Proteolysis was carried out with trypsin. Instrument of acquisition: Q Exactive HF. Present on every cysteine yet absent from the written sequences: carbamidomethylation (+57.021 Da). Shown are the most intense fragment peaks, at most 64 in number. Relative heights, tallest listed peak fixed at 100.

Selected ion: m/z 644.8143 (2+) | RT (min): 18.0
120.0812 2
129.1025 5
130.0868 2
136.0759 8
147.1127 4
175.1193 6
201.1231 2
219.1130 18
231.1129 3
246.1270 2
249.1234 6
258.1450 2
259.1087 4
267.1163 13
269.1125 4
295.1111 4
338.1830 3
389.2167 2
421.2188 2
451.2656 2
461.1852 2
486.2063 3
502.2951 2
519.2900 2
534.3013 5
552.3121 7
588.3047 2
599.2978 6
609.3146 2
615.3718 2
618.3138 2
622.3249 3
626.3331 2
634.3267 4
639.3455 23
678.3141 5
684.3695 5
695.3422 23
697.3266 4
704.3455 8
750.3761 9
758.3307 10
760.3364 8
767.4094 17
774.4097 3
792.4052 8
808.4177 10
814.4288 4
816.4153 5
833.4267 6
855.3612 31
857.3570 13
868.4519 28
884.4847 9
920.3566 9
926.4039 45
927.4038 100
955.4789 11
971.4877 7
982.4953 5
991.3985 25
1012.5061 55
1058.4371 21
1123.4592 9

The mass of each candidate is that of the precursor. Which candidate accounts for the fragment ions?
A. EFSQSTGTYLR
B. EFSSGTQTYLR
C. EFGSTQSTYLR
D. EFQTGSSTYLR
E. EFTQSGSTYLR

Option C. How many b and y ions match? 4 for A, 4 for B, 8 for C, 5 for D and 5 for E.

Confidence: 99%
Peak labels: 120.08: imm(F); 136.08: imm(Y); 175.12: y1+; 249.12: a2+; 259.11: b2-H2O+; 451.27: y3+; 534.30: y4-H2O+; 552.31: y4+; 622.32: y5-NH3+; 639.35: y5+; 750.38: y6-NH3+; 767.41: y6+; 868.45: y7+; 955.48: y8+; 1012.51: y9+